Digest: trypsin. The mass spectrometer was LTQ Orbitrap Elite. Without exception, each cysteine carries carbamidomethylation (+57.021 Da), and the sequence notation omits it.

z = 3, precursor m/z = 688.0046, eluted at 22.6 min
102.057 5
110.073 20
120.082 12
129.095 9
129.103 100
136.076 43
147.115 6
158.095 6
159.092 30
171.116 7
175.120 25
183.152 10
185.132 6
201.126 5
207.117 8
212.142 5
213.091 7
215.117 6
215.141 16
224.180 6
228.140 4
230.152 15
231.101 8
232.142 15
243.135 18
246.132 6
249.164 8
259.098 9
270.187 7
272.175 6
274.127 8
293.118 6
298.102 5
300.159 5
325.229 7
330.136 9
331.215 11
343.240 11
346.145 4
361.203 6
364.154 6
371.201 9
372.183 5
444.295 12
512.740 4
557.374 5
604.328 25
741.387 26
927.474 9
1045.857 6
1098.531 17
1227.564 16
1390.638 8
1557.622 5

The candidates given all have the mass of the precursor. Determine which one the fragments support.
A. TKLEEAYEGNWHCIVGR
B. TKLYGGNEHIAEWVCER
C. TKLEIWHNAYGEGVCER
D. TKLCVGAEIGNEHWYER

A: TKLEEAYEGNWHCIVGR. Matched b and y ions stand at 13 for A, 3 for B, 3 for C and 3 for D.

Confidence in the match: secure, 99%
Identified fragments: E immonium = 102.057 | H immonium = 110.073 | Y immonium = 136.076 | y1-NH3 = 158.095 | W immonium = 159.092 | y1 = 175.120 | b2-H2O = 212.142 | y2-NH3 = 215.117 | internal LE-CO = 215.141 | b2 = 230.152 | y2 = 232.142 | internal LE = 243.135 | b3-H2O = 325.229 | y3 = 331.215 | b3 = 343.240 | internal EAY-H2O = 346.145 | internal EAY = 364.154 | y6^2 = 371.201 | y4 = 444.295 | y8-NH3^2 = 512.740 | y5 = 604.328 | y6 = 741.387 | y7 = 927.474 | y9 = 1098.531 | y10 = 1227.564 | y11 = 1390.638